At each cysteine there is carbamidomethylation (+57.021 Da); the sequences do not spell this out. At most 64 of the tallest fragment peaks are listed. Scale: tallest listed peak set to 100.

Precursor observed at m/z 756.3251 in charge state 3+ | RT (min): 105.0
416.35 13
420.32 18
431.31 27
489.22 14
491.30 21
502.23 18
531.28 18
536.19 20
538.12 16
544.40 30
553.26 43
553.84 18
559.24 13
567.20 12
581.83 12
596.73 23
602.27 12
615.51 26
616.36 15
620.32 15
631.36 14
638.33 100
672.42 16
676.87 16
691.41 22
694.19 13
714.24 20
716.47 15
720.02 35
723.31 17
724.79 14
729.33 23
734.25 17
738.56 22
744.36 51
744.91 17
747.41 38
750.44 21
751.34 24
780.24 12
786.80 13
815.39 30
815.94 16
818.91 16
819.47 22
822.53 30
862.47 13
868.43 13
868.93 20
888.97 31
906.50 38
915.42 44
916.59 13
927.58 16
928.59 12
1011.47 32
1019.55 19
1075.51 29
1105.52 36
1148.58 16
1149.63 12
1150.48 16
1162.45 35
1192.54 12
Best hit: DPALDCGWCSPDAAIFADGTK
Probability correct: 99%
Modified residues: only the fixed ones
Theoretical neutral mass: 2265.9671 Da
Share of listed intensity explained: 40%
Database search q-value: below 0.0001
Organism: Prymnesium parvum
Observed mass: 2265.953 Da
Residues whose order the peaks leave open: D1-G7, P11-A13, D18-K21
Peak labels:
420.32 y4
491.30 y5
638.33 y6
751.34 y7
822.53 y8
1105.52 y11
553.26 y11²⁺
1192.54 y12
596.73 y12²⁺
676.87 y13²⁺
729.33 b7
915.42 b8
1075.51 b9
1162.45 b10
581.83 b10²⁺
723.31 b13²⁺
815.39 b15²⁺
888.97 b16²⁺
620.32 y6-H2O
916.59 b8 isotope

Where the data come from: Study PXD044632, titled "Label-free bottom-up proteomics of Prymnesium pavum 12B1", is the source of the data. Derived from Prymnesium parvum. Recorded for this sample: strain: 12B1; material: lyophilized cell pellet; extract: tryptic peptides (urea/SDS lysate). Peptides were generated by digestion with trypsin. Instrument used: Orbitrap Fusion. Fragmentation used: CID. MS2 resolution: low (0.5 m/z tolerance).